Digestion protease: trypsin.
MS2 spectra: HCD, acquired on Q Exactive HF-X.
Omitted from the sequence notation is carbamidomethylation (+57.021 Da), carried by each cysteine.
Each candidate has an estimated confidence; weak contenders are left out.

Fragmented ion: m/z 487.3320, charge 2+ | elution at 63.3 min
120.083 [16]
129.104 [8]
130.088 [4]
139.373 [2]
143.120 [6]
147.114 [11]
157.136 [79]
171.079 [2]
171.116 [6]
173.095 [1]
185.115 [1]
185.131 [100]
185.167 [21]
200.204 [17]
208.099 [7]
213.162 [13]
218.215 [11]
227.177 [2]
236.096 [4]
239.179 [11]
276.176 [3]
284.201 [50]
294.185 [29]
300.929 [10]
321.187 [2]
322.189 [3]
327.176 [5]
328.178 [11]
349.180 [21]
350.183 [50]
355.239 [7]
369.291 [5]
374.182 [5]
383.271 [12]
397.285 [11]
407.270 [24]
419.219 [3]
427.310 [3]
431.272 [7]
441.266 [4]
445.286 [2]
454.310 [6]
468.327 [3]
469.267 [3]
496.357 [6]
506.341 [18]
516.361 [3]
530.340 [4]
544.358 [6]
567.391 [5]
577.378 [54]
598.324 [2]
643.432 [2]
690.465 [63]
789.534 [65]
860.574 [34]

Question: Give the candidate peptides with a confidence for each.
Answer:
1. LAVLAVLFK - very strong

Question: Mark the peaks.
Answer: y1 147.11 | y2 294.19 | y3 407.27 | y4 506.34 | y5 577.38 | y6 690.47 | y7 789.53 | y8 860.57 | b2 185.13 | b3 284.20 | b4 397.29 | b5 468.33 | b6 567.39 | y1-H2O 129.10 | y1-NH3 130.09 | y2-H2O 276.18 | a2 157.14 | a4 369.29 | int. AV-CO 143.12 | int. AV 171.12 | int. VL-CO 185.17 | int. VL 213.16 | int. AVLA 355.24 | int. VLAV 383.27 | int. AVLF 431.27 | imm(F) 120.08

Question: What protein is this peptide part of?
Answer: Carbonic anhydrase (RAK27_12085, A0AAW9K5C5, Carnobacterium maltaromaticum), residues 148 to 156.

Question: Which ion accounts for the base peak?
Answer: The peak at m/z 185.131 belongs to b2, i.e. the first 2 residues (LA), charge 1+.

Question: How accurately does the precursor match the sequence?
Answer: The mass error is +12.6 ppm, as the calculated m/z is 487.3259.